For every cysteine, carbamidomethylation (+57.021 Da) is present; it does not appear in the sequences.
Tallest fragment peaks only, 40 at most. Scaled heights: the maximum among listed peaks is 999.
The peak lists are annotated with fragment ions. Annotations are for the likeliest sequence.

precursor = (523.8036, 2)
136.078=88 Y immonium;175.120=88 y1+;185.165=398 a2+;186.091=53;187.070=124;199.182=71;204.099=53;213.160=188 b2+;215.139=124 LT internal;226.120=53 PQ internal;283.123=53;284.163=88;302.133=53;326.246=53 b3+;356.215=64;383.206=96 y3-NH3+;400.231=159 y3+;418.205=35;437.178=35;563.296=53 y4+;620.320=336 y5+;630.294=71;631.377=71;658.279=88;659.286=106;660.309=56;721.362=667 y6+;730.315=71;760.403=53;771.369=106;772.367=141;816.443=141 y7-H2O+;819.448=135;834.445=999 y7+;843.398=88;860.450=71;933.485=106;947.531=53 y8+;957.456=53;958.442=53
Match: VILTGYPQR (99%)
Modified residues: none; Elemental formula: C48H79N13O13; Monoisotopic mass: 1045.5920 Da; Matched intensity: 65%; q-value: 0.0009; Species: Cicer arietinum; Order not shown by the fragments: P7-Q8

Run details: Biological source: Cicer arietinum. Proteolysis: trypsin. Which instrument? TripleTOF 6600.